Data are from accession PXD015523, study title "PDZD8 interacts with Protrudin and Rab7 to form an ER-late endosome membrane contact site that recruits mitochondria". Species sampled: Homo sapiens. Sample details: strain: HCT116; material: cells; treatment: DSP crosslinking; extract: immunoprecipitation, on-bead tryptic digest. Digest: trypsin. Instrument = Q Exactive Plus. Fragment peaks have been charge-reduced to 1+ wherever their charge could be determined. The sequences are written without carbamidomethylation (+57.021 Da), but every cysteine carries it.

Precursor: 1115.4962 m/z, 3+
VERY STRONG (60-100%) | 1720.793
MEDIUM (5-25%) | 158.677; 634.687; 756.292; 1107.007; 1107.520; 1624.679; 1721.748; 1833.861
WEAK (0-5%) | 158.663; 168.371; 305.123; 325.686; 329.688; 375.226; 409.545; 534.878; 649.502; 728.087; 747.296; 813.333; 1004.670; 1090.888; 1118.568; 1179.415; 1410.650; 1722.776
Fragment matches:
375.226 → y3 +VEK
1720.793 → y15
1833.861 → y16 +L
756.292 → b15²⁺
1624.679 → b16 +L
1721.748 → b17 +P
747.296 → b15-H2O²⁺
Suggested sequence: SGAGSS(+79.97)PETKEQNSALPTSSQDEELMEVVEK
Match probability: 35%
Lower-ranked matches: SGAGS(+79.97)SPETKEQNSALPTSSQDEELMEVVEK - 10%; S(+79.97)GAGSSPETKEQNSALPTSSQDEELMEVVEK - 5%; SGAGSSPETKEQNS(+79.97)ALPTSSQDEELMEVVEK - 5%; other - 45%
The fragments leave the site open.
Observed mass: 3343.467 Da